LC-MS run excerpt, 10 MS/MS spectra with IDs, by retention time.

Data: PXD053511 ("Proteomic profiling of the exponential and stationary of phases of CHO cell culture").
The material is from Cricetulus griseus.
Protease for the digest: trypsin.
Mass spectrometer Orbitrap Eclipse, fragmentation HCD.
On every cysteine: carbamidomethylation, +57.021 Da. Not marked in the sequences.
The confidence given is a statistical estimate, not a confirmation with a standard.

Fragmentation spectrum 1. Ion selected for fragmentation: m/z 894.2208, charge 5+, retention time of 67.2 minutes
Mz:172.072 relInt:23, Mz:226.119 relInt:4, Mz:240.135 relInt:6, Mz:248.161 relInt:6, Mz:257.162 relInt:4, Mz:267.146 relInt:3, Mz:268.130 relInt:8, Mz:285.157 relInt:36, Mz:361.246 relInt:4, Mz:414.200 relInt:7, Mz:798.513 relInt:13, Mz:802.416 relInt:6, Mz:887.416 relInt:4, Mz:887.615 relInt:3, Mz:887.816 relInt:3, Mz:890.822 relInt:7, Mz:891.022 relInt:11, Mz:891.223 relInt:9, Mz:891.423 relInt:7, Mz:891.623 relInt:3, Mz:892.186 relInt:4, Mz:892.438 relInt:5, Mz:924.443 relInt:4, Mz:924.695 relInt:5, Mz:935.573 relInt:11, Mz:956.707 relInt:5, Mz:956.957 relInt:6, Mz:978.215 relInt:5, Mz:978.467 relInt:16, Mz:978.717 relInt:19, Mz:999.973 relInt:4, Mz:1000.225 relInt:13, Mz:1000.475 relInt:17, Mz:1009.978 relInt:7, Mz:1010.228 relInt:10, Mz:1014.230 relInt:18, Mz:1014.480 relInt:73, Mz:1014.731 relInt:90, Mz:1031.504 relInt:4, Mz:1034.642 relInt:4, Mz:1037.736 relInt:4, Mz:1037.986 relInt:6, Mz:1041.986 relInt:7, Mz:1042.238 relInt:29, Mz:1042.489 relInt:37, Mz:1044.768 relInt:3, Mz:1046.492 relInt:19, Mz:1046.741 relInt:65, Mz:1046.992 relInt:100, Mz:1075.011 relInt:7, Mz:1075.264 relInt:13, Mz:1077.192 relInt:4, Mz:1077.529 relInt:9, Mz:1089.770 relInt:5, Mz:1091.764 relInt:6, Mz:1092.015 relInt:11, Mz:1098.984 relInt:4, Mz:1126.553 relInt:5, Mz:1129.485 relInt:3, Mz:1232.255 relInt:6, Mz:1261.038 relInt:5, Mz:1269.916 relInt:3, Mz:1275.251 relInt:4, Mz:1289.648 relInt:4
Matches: {"NGLEGSSEETSFHDESLQDDREEIENNAYHVHPAGIVLTK": "strong"}
Peaks accounted for: 248.161 y2, 361.246 y3, 798.513 y8, 935.573 y9, 1034.642 y10, 802.416 y21+++, 1031.504 y27+++, 1077.192 y28+++, 172.072 b2, 285.157 b3, 414.200 b4, 267.146 b3-H2O, 268.130 b3-NH3, 257.162 a3, 890.822 precursor-NH3^5, 891.022 precursor-NH3^5 13C, 891.223 precursor-NH3^5 13C2, 891.423 precursor-NH3^5 13C3, 1077.529 y28+++ 13C

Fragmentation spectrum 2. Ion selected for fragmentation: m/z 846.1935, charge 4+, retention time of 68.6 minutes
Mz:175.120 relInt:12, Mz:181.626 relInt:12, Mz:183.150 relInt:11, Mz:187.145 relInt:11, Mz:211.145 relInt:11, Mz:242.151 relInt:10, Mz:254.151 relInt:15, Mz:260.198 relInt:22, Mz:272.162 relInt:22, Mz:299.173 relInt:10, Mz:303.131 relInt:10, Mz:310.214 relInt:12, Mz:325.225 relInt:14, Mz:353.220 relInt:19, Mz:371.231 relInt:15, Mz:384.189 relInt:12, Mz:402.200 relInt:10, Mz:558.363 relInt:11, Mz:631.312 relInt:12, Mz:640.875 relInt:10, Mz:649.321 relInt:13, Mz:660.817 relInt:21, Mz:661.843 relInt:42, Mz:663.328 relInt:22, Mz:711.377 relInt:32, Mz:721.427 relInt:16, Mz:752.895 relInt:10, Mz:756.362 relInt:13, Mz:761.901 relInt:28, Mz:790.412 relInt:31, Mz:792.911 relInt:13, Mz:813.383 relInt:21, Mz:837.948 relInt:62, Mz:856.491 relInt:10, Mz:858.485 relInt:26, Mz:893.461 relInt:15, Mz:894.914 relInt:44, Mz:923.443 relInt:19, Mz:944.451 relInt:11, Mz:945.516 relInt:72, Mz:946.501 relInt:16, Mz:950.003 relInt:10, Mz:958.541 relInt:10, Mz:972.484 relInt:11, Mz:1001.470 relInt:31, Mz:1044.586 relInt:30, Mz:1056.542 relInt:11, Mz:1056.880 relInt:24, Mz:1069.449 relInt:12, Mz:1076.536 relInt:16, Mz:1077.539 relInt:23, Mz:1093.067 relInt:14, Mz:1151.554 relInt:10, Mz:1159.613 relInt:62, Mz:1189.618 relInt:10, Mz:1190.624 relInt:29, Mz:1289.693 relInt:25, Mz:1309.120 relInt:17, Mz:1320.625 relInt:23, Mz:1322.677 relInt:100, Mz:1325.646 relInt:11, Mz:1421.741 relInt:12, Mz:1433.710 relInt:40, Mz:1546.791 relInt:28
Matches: {"LTPLVLKPFGNSINVYNGEPEHTEKNDISR": "strong"}
Peaks accounted for: 175.120 y1, 1325.646 y11, 663.328 y11++, 756.362 y13++, 813.383 y14++, 894.914 y15++, 944.451 y16++, 1001.470 y17++, 1309.120 y23++, 1056.542 y28+++, 187.145 a2, 1056.880 y28+++ 13C

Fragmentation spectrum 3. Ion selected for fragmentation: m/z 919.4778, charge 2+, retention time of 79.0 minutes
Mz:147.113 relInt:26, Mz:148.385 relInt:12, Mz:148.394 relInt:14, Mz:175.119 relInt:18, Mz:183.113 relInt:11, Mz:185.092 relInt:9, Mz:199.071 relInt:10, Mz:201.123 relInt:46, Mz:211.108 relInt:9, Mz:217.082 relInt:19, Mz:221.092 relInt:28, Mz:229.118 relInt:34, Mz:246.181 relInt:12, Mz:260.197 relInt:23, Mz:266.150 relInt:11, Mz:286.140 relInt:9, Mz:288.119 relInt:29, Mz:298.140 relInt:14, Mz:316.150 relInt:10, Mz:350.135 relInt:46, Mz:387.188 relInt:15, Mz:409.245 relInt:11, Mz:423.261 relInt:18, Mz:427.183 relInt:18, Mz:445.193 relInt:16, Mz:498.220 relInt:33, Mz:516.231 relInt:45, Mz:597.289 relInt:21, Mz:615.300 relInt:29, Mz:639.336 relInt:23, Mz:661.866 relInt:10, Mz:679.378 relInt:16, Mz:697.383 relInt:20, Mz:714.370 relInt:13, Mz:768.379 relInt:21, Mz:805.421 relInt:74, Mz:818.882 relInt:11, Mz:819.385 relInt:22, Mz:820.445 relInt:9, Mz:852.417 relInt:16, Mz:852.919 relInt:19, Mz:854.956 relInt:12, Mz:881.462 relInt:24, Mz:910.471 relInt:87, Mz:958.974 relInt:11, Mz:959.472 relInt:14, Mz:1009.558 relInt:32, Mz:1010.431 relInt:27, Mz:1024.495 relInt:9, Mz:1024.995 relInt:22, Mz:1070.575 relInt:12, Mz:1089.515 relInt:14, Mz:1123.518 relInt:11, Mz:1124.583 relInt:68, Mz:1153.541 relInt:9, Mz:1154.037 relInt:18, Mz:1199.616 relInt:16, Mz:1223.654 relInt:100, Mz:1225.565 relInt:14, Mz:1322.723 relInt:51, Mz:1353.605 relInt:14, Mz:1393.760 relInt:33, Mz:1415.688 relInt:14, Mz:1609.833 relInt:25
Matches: {"EVSEAVVDKLESEYLK": "very strong"}
Peaks accounted for: 147.113 y1, 260.197 y2, 423.261 y3, 639.336 y5, 768.379 y6, 881.462 y7, 1009.558 y8, 1124.583 y9, 1223.654 y10, 1322.723 y11, 661.866 y11++, 1393.760 y12, 697.383 y12++, 1609.833 y14, 805.421 y14++, 854.956 y15++, 229.118 b2, 316.150 b3, 445.193 b4, 516.231 b5, 615.300 b6, 714.370 b7, 1070.575 b10, 1199.616 b11, 1415.688 b13, 211.108 b2-H2O, 298.140 b3-H2O, 427.183 b4-H2O, 498.220 b5-H2O, 597.289 b6-H2O, 201.123 a2, 910.471 precursor-H2O++, 199.071 internal-SE-H2O, 217.082 internal-SE, 288.119 internal-SEA, 387.188 internal-VSEA

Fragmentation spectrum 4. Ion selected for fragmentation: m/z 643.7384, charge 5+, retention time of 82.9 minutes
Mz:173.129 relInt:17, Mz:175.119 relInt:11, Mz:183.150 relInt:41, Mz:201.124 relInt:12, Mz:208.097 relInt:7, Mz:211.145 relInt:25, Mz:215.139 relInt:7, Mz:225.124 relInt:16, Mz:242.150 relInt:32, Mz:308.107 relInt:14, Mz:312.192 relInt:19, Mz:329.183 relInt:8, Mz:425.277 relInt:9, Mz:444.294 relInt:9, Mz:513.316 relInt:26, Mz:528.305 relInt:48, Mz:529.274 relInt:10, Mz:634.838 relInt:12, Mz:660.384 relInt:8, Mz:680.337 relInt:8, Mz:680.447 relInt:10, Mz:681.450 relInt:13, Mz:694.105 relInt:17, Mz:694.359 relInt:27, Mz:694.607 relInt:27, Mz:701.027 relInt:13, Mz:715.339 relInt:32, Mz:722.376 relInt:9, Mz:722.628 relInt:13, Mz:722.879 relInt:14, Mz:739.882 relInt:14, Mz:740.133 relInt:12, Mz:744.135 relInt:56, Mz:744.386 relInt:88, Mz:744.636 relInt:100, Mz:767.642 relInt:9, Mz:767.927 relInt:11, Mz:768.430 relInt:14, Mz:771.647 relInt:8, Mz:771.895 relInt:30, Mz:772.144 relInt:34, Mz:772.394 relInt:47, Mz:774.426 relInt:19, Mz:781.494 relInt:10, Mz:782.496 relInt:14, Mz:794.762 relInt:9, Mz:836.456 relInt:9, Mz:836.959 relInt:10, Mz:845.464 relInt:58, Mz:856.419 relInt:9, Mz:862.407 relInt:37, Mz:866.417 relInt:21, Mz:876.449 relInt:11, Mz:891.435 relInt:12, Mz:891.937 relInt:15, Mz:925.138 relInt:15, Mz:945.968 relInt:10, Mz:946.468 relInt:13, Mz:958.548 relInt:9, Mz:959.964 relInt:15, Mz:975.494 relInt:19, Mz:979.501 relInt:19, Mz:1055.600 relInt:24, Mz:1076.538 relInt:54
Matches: {"LQSLFEDHFQGQLHSLAAHPIANFPLQR": "strong"}
Peaks accounted for: 175.119 y1, 513.316 y4, 660.384 y5, 774.426 y6, 845.464 y7, 958.548 y8, 1055.600 y9, 528.305 y9++, 767.927 y14++, 836.456 y15++, 794.762 y21+++, 925.138 y24+++, 242.150 b2, 329.183 b3, 225.124 b2-NH3, 768.430 y14++ 13C, 836.959 y15++ 13C

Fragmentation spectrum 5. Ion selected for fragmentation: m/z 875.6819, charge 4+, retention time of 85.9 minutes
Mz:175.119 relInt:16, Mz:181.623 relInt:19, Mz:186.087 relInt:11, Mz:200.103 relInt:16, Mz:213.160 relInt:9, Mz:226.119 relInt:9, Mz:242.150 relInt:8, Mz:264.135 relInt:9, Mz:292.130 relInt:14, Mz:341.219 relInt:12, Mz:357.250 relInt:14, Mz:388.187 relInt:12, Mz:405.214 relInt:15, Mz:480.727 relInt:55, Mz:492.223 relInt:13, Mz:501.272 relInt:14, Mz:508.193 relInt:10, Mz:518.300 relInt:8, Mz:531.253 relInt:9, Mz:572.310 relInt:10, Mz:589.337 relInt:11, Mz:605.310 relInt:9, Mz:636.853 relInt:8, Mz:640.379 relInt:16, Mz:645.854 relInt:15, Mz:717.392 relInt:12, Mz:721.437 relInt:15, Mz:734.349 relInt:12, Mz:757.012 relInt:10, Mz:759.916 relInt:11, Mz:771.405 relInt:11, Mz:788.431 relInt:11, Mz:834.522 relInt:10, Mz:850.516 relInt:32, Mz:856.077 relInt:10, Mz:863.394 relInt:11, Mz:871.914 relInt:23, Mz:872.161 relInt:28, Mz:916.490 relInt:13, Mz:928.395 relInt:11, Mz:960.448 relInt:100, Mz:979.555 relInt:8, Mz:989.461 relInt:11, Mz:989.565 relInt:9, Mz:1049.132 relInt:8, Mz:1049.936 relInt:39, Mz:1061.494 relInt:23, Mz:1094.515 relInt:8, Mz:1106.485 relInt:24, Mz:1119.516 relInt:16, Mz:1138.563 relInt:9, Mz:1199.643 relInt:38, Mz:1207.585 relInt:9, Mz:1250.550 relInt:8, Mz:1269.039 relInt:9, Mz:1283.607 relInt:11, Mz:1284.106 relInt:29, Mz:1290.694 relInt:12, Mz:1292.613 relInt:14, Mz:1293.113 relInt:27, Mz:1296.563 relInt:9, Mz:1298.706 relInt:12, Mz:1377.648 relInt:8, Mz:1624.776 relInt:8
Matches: {"QYLLAQAQPGPWEFHSGVLTSQTPEEICANK": "strong"}
Peaks accounted for: 492.223 y4, 605.310 y5, 734.349 y6, 863.394 y7, 960.448 y8, 480.727 y8++, 1061.494 y9, 531.253 y9++, 1292.613 y23++, 292.130 b2, 405.214 b3, 518.300 b4, 589.337 b5, 717.392 b6, 788.431 b7, 916.490 b8, 1283.607 y23-H2O++, 1284.106 y23-NH3++, 388.187 b3-NH3, 501.272 b4-NH3, 572.310 b5-NH3, 771.405 b7-NH3, 264.135 a2, 186.087 internal-AN, 200.103 internal-AQ, 226.119 internal-QP, 1293.113 y23++ 13C
Looks chimeric with: VLIQVGYEPLPPTIGR [z=2] - 175.119 y1, 213.160 b2, 640.379 y6, 850.516 y8, 979.555 y9, 1199.643 y11, 1298.706 y12

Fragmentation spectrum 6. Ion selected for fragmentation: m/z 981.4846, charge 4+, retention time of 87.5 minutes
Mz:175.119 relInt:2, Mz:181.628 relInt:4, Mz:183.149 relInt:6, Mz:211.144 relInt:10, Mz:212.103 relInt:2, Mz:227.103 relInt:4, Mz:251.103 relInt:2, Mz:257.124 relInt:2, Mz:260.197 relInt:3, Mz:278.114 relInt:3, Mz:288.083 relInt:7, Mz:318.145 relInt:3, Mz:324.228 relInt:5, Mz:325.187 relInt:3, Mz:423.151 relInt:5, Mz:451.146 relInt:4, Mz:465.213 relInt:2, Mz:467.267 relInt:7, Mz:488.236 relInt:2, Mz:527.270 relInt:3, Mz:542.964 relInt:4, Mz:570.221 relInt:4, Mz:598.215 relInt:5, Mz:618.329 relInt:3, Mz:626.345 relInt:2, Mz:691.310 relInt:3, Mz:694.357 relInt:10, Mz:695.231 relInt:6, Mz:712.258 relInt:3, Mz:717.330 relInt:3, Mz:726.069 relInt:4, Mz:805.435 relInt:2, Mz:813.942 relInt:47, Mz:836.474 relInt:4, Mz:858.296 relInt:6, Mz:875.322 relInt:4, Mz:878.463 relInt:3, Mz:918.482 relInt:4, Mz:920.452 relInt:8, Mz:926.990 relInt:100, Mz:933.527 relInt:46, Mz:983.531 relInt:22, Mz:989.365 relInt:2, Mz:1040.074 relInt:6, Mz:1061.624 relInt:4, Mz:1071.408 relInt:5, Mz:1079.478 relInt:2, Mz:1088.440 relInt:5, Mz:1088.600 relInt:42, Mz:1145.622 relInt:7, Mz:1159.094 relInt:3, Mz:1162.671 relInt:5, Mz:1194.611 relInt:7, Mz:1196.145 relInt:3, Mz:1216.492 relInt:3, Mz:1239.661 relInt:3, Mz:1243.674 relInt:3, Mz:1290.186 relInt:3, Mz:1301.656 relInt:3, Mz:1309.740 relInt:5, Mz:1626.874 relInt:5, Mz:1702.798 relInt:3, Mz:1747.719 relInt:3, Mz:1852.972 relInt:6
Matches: {"GDDYFNYNVQQTSTNPLLPEPGYFTKPPLVAHGSR": "very strong"}
Peaks accounted for: 175.119 y1, 527.270 y5, 836.474 y8, 933.527 y9, 467.267 y9++, 1061.624 y10, 1162.671 y11, 1309.740 y12, 1626.874 y15, 813.942 y15++, 542.964 y15+++, 878.463 y16++, 1852.972 y17, 926.990 y17++, 618.329 y17+++, 983.531 y18++, 1040.074 y19++, 1088.600 y20++, 726.069 y20+++, 1145.622 y21++, 1196.145 y22++, 1239.661 y23++, 1290.186 y24++, 288.083 b3, 451.146 b4, 598.215 b5, 712.258 b6, 875.322 b7, 989.365 b8, 1088.440 b9, 1216.492 b10, 1747.719 b15, 805.435 y15-NH3++, 918.482 y17-NH3++, 695.231 b6-NH3, 858.296 b7-NH3, 1071.408 b9-NH3, 423.151 a4, 570.221 a5, 183.149 internal-PL-CO, 211.144 internal-PL, 212.103 internal-NP, 227.103 internal-PE, 257.124 internal-QQ, 278.114 internal-NY, 318.145 internal-PGY, 324.228 internal-PLL, 325.187 internal-NPL, 465.213 internal-PGYF, 691.310 internal-PEPGYF, 694.357 internal-PGYFTK

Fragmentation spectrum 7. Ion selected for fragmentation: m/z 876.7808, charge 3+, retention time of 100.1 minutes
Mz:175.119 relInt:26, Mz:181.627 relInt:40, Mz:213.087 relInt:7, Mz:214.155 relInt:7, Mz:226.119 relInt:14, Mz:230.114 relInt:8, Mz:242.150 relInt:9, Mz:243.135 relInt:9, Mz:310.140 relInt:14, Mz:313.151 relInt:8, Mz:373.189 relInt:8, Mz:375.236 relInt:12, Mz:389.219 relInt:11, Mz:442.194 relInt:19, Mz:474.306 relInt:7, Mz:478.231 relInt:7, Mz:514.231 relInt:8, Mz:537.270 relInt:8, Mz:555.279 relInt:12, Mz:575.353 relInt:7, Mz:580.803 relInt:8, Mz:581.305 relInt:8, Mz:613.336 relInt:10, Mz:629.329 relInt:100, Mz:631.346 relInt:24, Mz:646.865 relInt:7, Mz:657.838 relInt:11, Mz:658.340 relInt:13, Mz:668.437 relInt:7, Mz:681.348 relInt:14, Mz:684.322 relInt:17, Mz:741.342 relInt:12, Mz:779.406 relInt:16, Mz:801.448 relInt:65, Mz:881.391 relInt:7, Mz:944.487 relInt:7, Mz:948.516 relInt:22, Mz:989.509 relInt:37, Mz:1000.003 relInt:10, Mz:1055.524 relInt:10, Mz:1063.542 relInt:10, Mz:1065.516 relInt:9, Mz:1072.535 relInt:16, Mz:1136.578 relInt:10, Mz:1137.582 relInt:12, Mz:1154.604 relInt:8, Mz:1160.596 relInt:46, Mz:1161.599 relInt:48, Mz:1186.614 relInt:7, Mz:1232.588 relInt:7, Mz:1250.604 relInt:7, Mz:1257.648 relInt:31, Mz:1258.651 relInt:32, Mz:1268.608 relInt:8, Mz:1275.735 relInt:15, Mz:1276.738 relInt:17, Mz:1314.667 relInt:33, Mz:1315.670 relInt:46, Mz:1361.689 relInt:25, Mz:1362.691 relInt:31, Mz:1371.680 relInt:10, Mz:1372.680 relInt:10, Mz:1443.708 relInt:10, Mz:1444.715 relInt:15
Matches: {"QLFLEPSQELEGPPDFPETVVTR": "very strong"}
Peaks accounted for: 175.119 y1, 375.236 y3, 474.306 y4, 575.353 y5, 801.448 y7, 948.516 y8, 1063.542 y9, 1160.596 y10, 580.803 y10++, 1257.648 y11, 629.329 y11++, 657.838 y12++, 1443.708 y13, 242.150 b2, 389.219 b3, 631.346 b5, 1072.535 b9, 1314.667 b11, 1371.680 b12, 613.336 b5-H2O, 214.155 a2, 213.087 internal-PD, 243.135 internal-LE, 310.140 internal-PPD, 313.151 internal-PSQ, 442.194 internal-EPSQ, 555.279 internal-PSQEL, 684.322 internal-PSQELE, 581.305 y10++ 13C, 658.340 y12++ 13C, 1161.599 y10 13C, 1258.651 y11 13C, 1315.670 b11 13C, 1372.680 b12 13C, 1444.715 y13 13C

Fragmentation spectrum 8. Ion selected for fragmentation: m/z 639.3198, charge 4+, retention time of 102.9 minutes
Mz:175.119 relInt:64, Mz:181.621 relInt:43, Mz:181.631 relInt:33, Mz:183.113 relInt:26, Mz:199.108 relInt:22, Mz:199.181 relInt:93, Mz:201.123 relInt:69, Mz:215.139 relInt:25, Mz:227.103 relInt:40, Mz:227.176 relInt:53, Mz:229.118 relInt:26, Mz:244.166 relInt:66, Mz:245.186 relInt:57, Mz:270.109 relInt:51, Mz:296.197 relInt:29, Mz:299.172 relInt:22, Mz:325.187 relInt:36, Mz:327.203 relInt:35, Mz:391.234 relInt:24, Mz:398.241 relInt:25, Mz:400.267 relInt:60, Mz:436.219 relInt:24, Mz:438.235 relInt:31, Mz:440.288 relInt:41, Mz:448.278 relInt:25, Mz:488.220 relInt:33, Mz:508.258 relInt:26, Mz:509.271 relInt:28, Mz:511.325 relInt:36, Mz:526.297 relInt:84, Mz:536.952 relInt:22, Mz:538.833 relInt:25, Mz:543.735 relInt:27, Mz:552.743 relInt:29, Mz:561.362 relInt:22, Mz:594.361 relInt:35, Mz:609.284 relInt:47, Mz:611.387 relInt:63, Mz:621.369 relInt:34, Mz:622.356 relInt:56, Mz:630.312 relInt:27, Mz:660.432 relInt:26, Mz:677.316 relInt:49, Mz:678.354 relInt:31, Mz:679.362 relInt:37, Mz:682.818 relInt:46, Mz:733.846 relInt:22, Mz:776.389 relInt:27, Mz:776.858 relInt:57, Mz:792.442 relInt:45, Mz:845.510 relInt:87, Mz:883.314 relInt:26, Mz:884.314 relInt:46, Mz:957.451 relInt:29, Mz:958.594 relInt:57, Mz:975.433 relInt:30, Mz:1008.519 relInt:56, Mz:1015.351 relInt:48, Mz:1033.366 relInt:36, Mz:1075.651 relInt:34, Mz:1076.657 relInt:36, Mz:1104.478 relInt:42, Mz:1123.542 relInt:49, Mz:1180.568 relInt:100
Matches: {"IIPEISSYVSTFLEGCQDDPKR": "strong"}
Peaks accounted for: 175.119 y1, 400.267 y3, 975.433 y8, 488.220 y8++, 1104.478 y9, 552.743 y9++, 609.284 y10++, 682.818 y11++, 776.858 y13++, 227.176 b2, 543.735 y9-H2O++, 199.181 a2, 677.316 internal-PEISSY
Looks chimeric with: EVLTGNDEVIGQVLSTLK [z=3] - 229.118 b2, 448.278 y4, 561.362 y5, 660.432 y6, 845.510 y8, 957.451 b9, 958.594 y9

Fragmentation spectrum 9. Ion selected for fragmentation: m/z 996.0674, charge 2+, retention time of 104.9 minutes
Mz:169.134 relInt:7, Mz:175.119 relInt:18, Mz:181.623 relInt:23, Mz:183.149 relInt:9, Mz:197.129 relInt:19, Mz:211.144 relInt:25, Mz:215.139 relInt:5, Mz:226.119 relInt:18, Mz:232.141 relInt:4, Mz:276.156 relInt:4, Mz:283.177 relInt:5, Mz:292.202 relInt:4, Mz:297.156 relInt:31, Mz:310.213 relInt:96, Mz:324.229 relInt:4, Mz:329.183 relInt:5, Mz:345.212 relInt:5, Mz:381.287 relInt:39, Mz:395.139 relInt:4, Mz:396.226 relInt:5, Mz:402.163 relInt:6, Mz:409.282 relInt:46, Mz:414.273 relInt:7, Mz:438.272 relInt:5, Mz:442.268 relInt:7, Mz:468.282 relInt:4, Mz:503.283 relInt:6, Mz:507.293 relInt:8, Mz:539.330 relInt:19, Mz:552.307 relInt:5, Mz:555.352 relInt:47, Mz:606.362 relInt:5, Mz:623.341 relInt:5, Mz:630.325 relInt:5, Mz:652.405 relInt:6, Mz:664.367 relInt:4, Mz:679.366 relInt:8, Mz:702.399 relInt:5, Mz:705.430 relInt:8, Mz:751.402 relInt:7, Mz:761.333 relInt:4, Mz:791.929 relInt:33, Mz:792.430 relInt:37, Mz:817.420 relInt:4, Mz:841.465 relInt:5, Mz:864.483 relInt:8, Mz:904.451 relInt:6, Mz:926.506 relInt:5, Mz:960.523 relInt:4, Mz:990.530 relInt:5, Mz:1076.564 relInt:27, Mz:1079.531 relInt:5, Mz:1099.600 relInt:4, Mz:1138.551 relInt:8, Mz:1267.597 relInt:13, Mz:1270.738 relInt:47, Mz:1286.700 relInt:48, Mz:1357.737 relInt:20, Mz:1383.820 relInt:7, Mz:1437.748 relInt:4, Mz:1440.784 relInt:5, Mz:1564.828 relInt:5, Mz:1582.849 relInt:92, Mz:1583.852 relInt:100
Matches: {"VPLVPQAPLPDIQAYLEK": "very strong"}
Peaks accounted for: 276.156 y2, 552.307 y4, 623.341 y5, 751.402 y6, 864.483 y7, 1076.564 y9, 1286.700 y11, 1357.737 y12, 679.366 y12++, 1582.849 y14, 791.929 y14++, 841.465 y15++, 197.129 b2, 310.213 b3, 409.282 b4, 705.430 b7, 1564.828 y14-H2O, 292.202 b3-H2O, 169.134 a2, 381.287 a4, 183.149 internal-PL-CO, 211.144 internal-PL, 226.119 internal-PQ, 297.156 internal-PQA, 396.226 internal-VPQA, 438.272 internal-LVPQ, 507.293 internal-PQAPL, 606.362 internal-PLVPQA, 664.367 internal-PLPDIQ, 792.430 y14++ 13C, 1583.852 y14 13C

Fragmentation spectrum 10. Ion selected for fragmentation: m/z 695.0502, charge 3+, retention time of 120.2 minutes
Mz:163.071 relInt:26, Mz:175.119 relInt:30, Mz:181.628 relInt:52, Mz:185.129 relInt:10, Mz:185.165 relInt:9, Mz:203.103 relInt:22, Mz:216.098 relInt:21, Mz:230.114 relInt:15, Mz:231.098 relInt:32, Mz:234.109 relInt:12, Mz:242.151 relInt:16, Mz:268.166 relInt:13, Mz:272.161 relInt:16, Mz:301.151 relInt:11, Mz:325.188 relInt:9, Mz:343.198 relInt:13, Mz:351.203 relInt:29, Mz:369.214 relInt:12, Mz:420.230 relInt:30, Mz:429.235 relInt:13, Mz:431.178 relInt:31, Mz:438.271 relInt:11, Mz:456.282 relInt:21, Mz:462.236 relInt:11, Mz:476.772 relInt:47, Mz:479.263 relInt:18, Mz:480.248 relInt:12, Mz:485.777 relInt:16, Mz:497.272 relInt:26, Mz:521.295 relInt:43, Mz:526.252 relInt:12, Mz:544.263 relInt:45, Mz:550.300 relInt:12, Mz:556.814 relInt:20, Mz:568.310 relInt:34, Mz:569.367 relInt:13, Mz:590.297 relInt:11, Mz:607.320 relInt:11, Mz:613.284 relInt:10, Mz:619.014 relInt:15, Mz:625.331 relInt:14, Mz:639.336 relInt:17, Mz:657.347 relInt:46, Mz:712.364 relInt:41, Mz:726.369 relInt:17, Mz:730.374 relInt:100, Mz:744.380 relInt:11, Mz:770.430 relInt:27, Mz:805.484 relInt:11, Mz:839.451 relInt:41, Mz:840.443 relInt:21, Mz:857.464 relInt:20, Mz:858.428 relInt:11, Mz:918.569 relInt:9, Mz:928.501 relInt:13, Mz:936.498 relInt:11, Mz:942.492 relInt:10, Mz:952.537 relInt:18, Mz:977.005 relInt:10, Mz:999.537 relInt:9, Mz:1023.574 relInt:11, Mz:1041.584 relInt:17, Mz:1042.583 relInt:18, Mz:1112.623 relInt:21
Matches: {"TEEAILISLAALQPGLTQAGS": "very strong"}
Peaks accounted for: 163.071 y2, 234.109 y3, 730.374 y8, 858.428 y9, 231.098 b2, 431.178 b4, 544.263 b5, 657.347 b6, 770.430 b7, 857.464 b8, 1041.584 b10, 1112.623 b11, 216.098 y3-H2O, 712.364 y8-H2O, 526.252 b5-H2O, 639.336 b6-H2O, 839.451 b8-H2O, 952.537 b9-H2O, 1023.574 b10-H2O, 203.103 a2, 185.129 internal-AI, 230.114 internal-TQ, 242.151 internal-LQ, 268.166 internal-PGL, 272.161 internal-SLA, 301.151 internal-TQA, 325.188 internal-LTQ-H2O, 343.198 internal-LTQ, 369.214 internal-PGLT, 497.272 internal-PGLTQ, 568.310 internal-PGLTQA, 1042.583 b10 13C